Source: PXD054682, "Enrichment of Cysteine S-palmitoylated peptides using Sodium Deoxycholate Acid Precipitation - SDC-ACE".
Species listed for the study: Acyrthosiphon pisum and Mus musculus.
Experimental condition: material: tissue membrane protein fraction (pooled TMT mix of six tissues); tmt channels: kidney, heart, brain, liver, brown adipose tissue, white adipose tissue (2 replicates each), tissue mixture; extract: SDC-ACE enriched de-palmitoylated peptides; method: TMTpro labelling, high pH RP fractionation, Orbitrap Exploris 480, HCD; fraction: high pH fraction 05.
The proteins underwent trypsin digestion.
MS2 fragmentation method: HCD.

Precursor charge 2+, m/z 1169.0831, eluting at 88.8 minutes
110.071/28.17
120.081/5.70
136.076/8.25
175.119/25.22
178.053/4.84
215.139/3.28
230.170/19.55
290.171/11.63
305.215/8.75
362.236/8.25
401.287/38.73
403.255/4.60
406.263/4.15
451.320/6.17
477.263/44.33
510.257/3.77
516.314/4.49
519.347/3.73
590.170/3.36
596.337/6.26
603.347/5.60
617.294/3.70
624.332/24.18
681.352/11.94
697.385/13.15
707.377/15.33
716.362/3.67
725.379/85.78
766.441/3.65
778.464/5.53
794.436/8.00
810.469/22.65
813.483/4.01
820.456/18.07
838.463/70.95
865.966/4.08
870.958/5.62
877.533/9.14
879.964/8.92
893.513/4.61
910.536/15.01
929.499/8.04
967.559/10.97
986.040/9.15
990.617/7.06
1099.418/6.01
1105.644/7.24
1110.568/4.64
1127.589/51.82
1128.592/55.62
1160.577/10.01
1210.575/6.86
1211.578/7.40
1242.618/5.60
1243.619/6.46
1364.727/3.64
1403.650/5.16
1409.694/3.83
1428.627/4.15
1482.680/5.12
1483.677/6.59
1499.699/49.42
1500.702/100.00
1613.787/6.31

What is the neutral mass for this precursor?
The calculation (m/z − 1.00728) × 2 returns 2336.152 Da.

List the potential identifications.
(+304.21)-GDFTIPC(+57.02)DC(+57.02)GPPLSDLLR 99%

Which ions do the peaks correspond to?
immonium F 120.081, y1 175.119, int(TI) 215.139, tag ion 305.215, b1 362.236, y3 401.287, b2 477.263, int(PPLSD) 510.257, y4 516.314, int(PC(+57.02)DC(+57.02)G) 590.170, a3 596.337, y5 603.347, b3 624.332, a4 697.385, b4 725.379, a5 810.469, y7 813.483, b5-H2O 820.456, b5 838.463, y8-NH3 893.513, y8 910.536, y9 967.559, y10-NH3 1110.568, y10 1127.589, y10 isotope 1128.592, prec-NH3++ 1160.577, b8 1210.575, b8 isotope 1211.578, y11 1242.618, y11 isotope 1243.619, y13-NH3 1482.680, y13-NH3 isotope 1483.677, y13 1499.699